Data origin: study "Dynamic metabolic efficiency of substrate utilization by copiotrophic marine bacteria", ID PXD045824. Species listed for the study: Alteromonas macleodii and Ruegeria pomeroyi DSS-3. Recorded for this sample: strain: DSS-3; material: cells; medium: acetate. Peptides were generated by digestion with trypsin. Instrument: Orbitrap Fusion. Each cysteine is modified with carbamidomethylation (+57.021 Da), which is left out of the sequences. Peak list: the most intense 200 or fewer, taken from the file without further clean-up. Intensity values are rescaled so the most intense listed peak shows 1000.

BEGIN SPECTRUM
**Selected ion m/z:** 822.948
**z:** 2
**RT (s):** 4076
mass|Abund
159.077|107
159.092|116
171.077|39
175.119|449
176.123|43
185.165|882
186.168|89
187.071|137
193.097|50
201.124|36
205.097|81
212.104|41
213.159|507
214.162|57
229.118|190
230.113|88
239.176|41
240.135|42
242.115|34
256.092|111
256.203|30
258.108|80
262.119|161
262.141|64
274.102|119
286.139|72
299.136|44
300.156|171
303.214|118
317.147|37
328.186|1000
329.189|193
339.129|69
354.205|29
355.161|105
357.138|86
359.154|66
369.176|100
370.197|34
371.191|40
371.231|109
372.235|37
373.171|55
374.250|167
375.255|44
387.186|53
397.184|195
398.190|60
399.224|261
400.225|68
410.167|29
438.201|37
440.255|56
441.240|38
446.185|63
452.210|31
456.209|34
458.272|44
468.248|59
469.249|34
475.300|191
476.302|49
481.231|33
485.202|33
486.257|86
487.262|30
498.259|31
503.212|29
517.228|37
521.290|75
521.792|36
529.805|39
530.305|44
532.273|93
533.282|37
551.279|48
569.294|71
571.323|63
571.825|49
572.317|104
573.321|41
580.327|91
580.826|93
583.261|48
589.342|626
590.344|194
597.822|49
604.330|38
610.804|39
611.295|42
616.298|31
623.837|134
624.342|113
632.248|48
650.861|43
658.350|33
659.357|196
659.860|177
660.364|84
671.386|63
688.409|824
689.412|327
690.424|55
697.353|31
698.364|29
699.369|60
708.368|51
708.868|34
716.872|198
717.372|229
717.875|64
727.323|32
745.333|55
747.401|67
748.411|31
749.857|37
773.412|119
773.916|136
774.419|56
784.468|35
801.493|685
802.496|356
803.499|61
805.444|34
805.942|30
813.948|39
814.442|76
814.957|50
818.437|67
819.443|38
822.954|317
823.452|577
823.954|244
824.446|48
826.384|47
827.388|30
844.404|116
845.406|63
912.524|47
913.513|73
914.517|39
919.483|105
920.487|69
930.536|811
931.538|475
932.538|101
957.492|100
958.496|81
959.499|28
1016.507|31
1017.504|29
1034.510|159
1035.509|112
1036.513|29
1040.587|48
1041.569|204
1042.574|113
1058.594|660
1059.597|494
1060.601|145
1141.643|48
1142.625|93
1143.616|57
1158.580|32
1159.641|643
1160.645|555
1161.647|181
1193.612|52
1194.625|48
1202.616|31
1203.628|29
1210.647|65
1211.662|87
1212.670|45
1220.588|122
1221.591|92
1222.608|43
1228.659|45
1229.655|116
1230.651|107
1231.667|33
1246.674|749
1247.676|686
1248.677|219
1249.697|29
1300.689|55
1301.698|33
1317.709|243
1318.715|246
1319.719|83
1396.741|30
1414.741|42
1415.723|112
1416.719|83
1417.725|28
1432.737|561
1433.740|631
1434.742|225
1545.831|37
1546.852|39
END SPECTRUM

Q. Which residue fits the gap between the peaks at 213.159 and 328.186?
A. Subtraction gives 115.027, which matches the residue mass of aspartate (D) (115.027).

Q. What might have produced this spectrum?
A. VLDASTQEIVNTAKR, almost certain

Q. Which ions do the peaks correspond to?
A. 159.077 (int AS), 175.119 (y1), 176.123 (y1 isotope), 185.165 (a2), 186.168 (a2 isotope), 187.071 (int DA), 201.124 (int LD-CO), 212.104 (int TQ-H2O), 213.159 (b2), 214.162 (b2 isotope), 229.118 (int LD), 230.113 (int TQ), 256.092 (int DAS-H2O), 258.108 (int QE), 274.102 (int DAS), 299.136 (int STQ-H2O), 300.156 (int LDA), 303.214 (y2), 317.147 (int STQ), 328.186 (b3), 329.189 (b3 isotope), 359.154 (int TQE), 371.191 (int QEI), 371.231 (a4), 372.235 (a4 isotope), 374.250 (y3), 375.255 (y3 isotope), 387.186 (int LDAS), 399.224 (b4), 400.225 (b4 isotope), 446.185 (int STQE), 458.272 (y4-NH3), 468.248 (b5-H2O), 469.249 (b5-H2O isotope), 475.300 (y4), 476.302 (y4 isotope), 486.257 (b5), 487.262 (b5 isotope), 521.290 (y9-NH3++), 521.792 (y9-NH3++ isotope), 529.805 (y9++), 530.305 (y9++ isotope), 569.294 (b6-H2O), 572.317 (y5-NH3), 573.321 (y5-NH3 isotope), 580.327 (y10++), 580.826 (y10++ isotope), 589.342 (y5), 590.344 (y5 isotope), 623.837 (y11++), 624.342 (y11++ isotope), 659.357 (y12++), 659.860 (y12++ isotope), 671.386 (y6-NH3), 688.409 (y6), 689.412 (y6 isotope), 697.353 (b7-H2O), 716.872 (y13++), 717.372 (y13++ isotope), 717.875 (y13++ 2nd isotope), 773.412 (y14++), 773.916 (y14++ isotope), 774.419 (y14++ 2nd isotope), 784.468 (y7-NH3), 801.493 (y7), 802.496 (y7 isotope), 803.499 (y7 2nd isotope), 813.948 (parent-H2O++), 814.442 (parent-NH3++), 844.404 (b8), 845.406 (b8 isotope), 912.524 (y8-H2O), 913.513 (y8-NH3), 914.517 (y8-NH3 isotope), 930.536 (y8), 931.538 (y8 isotope), 932.538 (y8 2nd isotope), 957.492 (b9), 958.496 (b9 isotope), 959.499 (b9 2nd isotope), 1040.587 (y9-H2O), 1041.569 (y9-NH3), 1042.574 (y9-NH3 isotope), 1058.594 (y9), 1059.597 (y9 isotope), 1060.601 (y9 2nd isotope), 1142.625 (y10-NH3), 1159.641 (y10), 1160.645 (y10 isotope), 1161.647 (y10 2nd isotope), 1228.659 (y11-H2O), 1229.655 (y11-NH3), 1230.651 (y11-NH3 isotope), 1246.674 (y11), 1247.676 (y11 isotope), 1248.677 (y11 2nd isotope), 1300.689 (y12-NH3), 1301.698 (y12-NH3 isotope), 1317.709 (y12), 1318.715 (y12 isotope), 1319.719 (y12 2nd isotope), 1415.723 (y13-NH3), 1416.719 (y13-NH3 isotope), 1417.725 (y13-NH3 2nd isotope), 1432.737 (y13), 1433.740 (y13 isotope), 1434.742 (y13 2nd isotope), 1545.831 (y14)
Probably mixed in: FGGYWDTASKGNVDK, 2+, precursor 822.88. Ions: 205.097 (b2), 262.119 (b3), 262.141 (y2), 532.273 (y5), 660.364 (y6), 747.401 (y7), 818.437 (y8), 919.483 (y9), 1034.510 (y10), 1220.588 (y11)